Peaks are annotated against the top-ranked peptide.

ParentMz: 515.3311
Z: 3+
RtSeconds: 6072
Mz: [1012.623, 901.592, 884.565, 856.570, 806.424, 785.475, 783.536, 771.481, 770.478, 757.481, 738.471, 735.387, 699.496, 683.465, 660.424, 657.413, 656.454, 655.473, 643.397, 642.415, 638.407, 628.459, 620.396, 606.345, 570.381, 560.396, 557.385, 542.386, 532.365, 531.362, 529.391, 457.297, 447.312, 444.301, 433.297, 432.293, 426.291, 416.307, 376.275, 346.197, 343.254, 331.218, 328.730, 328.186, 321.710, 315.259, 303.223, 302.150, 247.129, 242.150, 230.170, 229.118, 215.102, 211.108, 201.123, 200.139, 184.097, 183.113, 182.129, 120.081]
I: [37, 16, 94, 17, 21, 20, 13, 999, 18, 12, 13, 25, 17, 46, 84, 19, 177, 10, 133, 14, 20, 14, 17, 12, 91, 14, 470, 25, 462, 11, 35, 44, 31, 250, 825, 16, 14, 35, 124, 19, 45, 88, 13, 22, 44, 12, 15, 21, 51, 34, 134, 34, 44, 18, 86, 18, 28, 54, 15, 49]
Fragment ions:
376.275 y(1)+
433.297 y(2)+
532.365 y(3)+
660.424 y(4)+
331.218 b(1)+
444.301 b(2)+
557.385 b(3)+
656.454 b(4)+
771.481 b(5)+
884.565 b(6)+
1012.623 b(7)+
642.415 y(4)-H2O+
643.397 y(4)-NH3+
426.291 b(2)-H2O+
303.223 a(1)+
416.307 a(2)+
529.391 a(3)+
628.459 a(4)+
856.570 a(6)+
201.123 int(DL-CO)
215.102 int(VD)
229.118 int(DL)
242.150 int(LQ)
328.186 int(LVD)
230.170 cleaved tag
Peptide call: (+229.16)-TILVDLQVGK(+229.16)
Certainty: 99%
Modified residues: a TMT 6/10/11-plex tag on the N-terminus and a TMT 6/10/11-plex tag on K10
Formula: C65[13C]8H128N14[15N]2O19
Calculated mass: 1542.9751 Da
Neutral mass: 1542.971 Da

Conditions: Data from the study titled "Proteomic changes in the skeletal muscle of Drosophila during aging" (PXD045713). The sample comes from Drosophila melanogaster. Sample details: run type: fraction series; strain: w1118; material: thorax (skeletal muscle), male; mixed conditions: age 1 week and 8 weeks; fraction: 8. Digestion enzyme: trypsin. For these measurements the instrument was Orbitrap Fusion and fragmentation was done by HCD.